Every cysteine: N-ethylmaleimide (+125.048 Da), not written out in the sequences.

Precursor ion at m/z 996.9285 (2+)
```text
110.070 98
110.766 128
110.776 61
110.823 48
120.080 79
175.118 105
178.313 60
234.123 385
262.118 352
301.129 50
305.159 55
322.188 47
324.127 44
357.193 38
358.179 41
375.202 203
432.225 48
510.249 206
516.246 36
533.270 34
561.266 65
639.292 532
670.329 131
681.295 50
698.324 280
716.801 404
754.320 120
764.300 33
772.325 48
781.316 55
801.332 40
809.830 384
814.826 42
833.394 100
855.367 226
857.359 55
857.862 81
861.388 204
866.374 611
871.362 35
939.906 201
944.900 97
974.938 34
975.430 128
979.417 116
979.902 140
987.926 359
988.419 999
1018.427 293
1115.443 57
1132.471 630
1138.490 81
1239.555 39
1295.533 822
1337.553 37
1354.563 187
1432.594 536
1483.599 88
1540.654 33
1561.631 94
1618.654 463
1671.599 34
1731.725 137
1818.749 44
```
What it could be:
- NFLGEHYNYTDEGMFR: confident, 99%
Modifications: none; Formula: C89H121N23O28S; Explained intensity: 92%; Cleavages seen: 14 of 15; Precursor neutral mass: 1991.842 Da
Fragment annotation: [(175.12, "y1 +R"), (322.19, "y2 +F"), (510.25, "y4 +GM"), (639.29, "y5 +E"), (754.32, "y6 +D"), (855.37, "y7 +T"), (1018.43, "y8 +Y"), (1132.47, "y9 +N"), (1295.53, "y10 +Y"), (1432.59, "y11 +H"), (716.80, "y11++"), (1561.63, "y12 +E"), (781.32, "y12++"), (1618.65, "y13 +G"), (809.83, "y13++"), (1731.73, "y14 +L"), (866.37, "y14++"), (939.91, "y15++ +F"), (262.12, "b2 +NF"), (375.20, "b3 +L"), (432.23, "b4 +G"), (561.27, "b5 +E"), (698.32, "b6 +H"), (861.39, "b7 +Y"), (975.43, "b8 +N"), (1138.49, "b9 +Y"), (1239.56, "b10 +T"), (1354.56, "b11 +D"), (1483.60, "b12 +E"), (1818.75, "b15 +GMF"), (305.16, "y2-NH3"), (1115.44, "y9-NH3"), (772.33, "y12-H2O++"), (857.36, "y14-H2O++"), (857.86, "y14-NH3++"), (357.19, "b3-H2O"), (358.18, "b3-NH3"), (681.30, "b6-NH3"), (1337.55, "b11-NH3"), (234.12, "a2"), (533.27, "a5"), (670.33, "a6"), (833.39, "a7"), (987.93, "p-H2O++"), (988.42, "p-NH3++"), (301.13, "internal HY"), (324.13, "internal GEH"), (110.07, "immonium H"), (120.08, "immonium F")]

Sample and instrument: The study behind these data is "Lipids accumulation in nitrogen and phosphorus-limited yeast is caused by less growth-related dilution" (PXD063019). The study covers Yarrowia lipolytica and Rhodotorula toruloides. Sample conditions: strain: IFO0880; material: cells; method: label-free data-dependent acquisition, Orbitrap Fusion Lumos. Digestion protease: trypsin. MS/MS fragmentation: HCD.